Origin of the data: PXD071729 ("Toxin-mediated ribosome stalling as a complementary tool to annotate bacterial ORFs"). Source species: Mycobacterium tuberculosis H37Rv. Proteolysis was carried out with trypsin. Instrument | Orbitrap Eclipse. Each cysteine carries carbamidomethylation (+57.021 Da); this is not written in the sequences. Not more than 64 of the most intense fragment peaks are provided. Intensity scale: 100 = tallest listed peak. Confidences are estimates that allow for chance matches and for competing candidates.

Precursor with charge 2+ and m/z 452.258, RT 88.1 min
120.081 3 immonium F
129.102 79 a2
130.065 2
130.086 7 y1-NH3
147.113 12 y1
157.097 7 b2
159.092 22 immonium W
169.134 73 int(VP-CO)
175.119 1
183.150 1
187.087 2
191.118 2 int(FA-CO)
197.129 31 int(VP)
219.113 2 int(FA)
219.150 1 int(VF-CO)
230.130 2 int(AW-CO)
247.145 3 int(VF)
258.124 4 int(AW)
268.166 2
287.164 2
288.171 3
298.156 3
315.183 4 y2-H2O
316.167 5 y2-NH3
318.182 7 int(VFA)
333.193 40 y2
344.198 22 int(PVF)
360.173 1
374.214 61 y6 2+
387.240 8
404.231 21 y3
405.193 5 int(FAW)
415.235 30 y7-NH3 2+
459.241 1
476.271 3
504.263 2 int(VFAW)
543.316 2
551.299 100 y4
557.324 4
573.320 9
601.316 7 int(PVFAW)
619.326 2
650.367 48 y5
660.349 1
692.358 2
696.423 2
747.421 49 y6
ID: GVPVFAWK
Confidence: 0.99
Mods: none | Calculated mass: 902.5014 Da | Explained intensity: 93% | Precursor neutral mass: 902.501 Da | Order not shown by the fragments: G1-V2